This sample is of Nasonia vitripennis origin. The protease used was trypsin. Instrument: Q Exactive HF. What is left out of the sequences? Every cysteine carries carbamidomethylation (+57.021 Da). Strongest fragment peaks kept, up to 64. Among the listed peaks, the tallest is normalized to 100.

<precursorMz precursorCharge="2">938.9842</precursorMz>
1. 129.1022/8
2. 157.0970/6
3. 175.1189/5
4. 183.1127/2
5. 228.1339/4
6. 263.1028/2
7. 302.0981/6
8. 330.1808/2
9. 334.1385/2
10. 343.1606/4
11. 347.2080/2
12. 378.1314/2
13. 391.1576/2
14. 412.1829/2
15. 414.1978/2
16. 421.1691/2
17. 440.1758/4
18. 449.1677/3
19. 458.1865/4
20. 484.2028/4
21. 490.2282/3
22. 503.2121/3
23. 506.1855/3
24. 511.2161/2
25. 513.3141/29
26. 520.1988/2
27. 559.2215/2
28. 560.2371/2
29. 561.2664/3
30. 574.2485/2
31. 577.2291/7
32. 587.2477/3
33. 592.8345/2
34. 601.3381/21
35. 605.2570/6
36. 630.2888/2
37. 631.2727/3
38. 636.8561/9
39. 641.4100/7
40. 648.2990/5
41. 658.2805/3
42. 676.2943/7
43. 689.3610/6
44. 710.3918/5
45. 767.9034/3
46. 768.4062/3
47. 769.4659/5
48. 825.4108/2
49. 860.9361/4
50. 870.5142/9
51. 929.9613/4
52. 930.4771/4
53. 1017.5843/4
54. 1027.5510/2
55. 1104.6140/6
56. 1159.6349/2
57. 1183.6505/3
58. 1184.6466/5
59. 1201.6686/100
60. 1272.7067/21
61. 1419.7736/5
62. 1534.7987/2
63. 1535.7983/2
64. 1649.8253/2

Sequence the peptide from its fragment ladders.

The precursor, m/z 938.9842 with charge state 2+, has neutral mass 1875.954 Da.

With water plus a proton (19.018) as the starting point, the y ladder from the C-terminus reads:
y1 175.1189: +156.1011 = R
y 513.3141: +338.1952 = a gap, not read here
y 641.4100: +128.0959 = K
y 769.4659: +128.0559 = Q
y 870.5142: +101.0483 = T
y 1017.5843: +147.0701 = F
y 1104.6140: +87.0297 = S
y 1201.6686: +97.0546 = P
y 1272.7067: +71.0381 = A
y 1419.7736: +147.0669 = F
y 1534.7987: +115.0251 = D
y 1649.8253: +115.0266 = D
Gap from the last y ion to MH+: 227.14 = a gap consistent with A + R, or L/I + N, or Q + V

The b series goes from the N-terminus, and its starting value is a proton (1.007):
b 157.0970: +156.0897 = a gap consistent with R, or G + V
b 228.1339: +71.0369 = A
b 343.1606: +115.0267 = D
b 458.1865: +115.0259 = D
b 605.2570: +147.0705 = F
b 676.2943: +71.0373 = A

The steps fix [156.0897 Da]ADDFAPSFTQK[338.1952 Da]R, where a mass stands for residues that they leave open.

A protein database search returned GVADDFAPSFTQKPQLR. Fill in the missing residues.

GV weighs 156.090, for the gap of 156.0897.
PQL weighs 338.195, for the gap of 338.1952.
Whole peptide: calculated 1875.948 Da, measured 1875.954.

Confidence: confident
Assignments:
1201.6686	y10
513.3141	y4
1272.7067	y11
601.3381	y10++
636.8561	y11++
870.5142	y7
129.1022	a2
676.2943	b7
641.4100	y5
157.0970	b2
689.3610	PSFTQK internal
605.2570	b6
1104.6140	y9
302.0981	ADD internal
710.3918	y12++
1419.7736	y12
175.1189	y1
769.4659	y6
1184.6466	y10-NH3
648.2990	a7
440.1758	b5-H2O
860.9361	y15++
228.1339	b3
343.1606	b4
458.1865	b5
1017.5843	y8
768.4062	y13++ iso1
561.2664	PSFTQ internal
449.1677	ADDF internal
767.9034	y13++
658.2805	b7-H2O
587.2477	b6-H2O
1183.6505	y10-H2O
263.1028	DF internal
1535.7983	y13 iso1
378.1314	DDF internal
1534.7987	y13
825.4108	y14++
334.1385	DFA internal
1649.8253	y14